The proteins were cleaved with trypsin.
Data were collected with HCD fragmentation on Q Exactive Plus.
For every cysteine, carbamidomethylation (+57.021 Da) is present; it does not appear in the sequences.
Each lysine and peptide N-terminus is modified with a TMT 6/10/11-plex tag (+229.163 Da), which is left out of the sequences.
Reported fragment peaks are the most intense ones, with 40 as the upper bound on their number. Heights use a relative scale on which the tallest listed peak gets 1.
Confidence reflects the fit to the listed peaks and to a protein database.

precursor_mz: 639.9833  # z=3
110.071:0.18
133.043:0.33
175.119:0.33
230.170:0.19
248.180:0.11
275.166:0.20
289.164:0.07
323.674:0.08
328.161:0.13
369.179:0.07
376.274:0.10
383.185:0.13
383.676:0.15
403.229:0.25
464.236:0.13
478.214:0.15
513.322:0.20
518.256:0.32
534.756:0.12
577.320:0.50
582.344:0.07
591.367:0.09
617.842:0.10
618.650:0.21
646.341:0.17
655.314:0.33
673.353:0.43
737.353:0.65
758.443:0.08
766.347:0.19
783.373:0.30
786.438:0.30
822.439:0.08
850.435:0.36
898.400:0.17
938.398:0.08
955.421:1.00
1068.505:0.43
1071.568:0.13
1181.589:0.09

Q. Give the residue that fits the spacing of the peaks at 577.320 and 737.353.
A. Peak-to-peak difference 160.033; matches cysteine (C) with carbamidomethylation, residue mass 160.031.

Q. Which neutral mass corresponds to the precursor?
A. It is 1916.928 Da, since (m/z − 1.00728) × 3 gives that value.

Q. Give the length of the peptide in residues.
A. 14 residues long.

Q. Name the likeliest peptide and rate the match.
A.
#1 M(+15.99)SICILGDQHDIDR 0.99

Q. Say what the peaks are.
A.
110.071  immonium H
133.043  immonium C(cam)
175.119  y1
230.170  cleaved tag
328.161  y5(2+)
383.185  y6-H2O(2+)
383.676  y6-NH3(2+)
403.229  y3
464.236  b2
478.214  y8(2+)
513.322  b3-CH4SO
518.256  y4
534.756  y9(2+)
577.320  b3
618.650  prec-CH4SO(3+)
655.314  y5
673.353  b4-CH4SO
737.353  b4
766.347  y6-NH3
783.373  y6
786.438  b5-CH4SO
822.439  a5
850.435  b5
898.400  y7
938.398  y8-NH3
955.421  y8
1068.505  y9
1071.568  b8-CH4SO
1181.589  y10